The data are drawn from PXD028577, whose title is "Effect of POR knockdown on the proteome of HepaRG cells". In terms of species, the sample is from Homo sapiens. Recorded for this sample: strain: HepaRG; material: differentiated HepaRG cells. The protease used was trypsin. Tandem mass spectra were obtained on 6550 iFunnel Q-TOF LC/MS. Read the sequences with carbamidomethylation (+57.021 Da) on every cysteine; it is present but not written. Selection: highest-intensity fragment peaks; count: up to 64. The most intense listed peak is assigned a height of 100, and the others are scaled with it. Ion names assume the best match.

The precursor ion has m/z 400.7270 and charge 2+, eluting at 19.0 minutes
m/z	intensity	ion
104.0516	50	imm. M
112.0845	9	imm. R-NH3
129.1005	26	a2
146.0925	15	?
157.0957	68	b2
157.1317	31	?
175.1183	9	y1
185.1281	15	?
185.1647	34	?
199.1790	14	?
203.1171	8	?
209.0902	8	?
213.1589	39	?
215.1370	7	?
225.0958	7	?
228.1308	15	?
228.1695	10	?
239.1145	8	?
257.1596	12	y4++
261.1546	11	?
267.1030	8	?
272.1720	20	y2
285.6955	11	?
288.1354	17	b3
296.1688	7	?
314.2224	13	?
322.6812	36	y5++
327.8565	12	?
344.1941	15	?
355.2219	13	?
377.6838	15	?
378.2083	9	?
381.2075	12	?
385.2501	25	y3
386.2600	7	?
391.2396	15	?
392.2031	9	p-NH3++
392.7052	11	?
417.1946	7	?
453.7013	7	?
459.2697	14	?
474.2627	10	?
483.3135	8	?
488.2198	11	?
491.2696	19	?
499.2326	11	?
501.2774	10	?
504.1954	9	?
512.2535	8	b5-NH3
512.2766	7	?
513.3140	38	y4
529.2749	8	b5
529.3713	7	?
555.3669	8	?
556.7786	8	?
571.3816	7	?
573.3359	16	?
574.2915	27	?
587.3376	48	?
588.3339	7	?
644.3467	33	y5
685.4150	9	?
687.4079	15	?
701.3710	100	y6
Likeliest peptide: VGMQIPR (prob. 99%)
Theoretical neutral mass: 799.4374 Da | Precursor mass error: +2.5 ppm | Intensity explained: 42% | Taxon: Homo sapiens | Residues whose order the peaks leave open: none